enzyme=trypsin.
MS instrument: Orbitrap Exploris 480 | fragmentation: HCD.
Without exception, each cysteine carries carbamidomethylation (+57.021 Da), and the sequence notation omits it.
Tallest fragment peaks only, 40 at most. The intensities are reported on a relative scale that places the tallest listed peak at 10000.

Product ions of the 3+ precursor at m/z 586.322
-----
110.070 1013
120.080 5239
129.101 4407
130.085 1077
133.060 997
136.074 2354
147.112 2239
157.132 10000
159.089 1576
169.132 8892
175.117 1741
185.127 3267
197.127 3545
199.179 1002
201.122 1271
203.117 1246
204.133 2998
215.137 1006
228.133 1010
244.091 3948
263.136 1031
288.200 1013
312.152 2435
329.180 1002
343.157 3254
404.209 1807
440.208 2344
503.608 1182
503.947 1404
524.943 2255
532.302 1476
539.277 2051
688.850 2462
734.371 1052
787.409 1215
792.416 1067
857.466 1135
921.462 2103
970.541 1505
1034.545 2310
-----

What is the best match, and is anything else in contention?
ALPVDQVLEM[+15.9949]LKAEGK - secure, 99%

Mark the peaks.
129.101 y1-H2O, 130.085 y1-NH3, 147.112 y1, 157.132 a2, 185.127 b2, 204.133 y2, 312.152 int. PVD, 329.180 int. KAE, 343.157 int. VDQ, 404.209 y4, 440.208 int. PVDQ, 524.943 y14+++, 532.302 y5, 539.277 int. PVDQV, 688.850 y12++, 792.416 y7, 857.466 y8-CH4SO, 921.462 y8, 970.541 y9-CH4SO, 1034.545 y9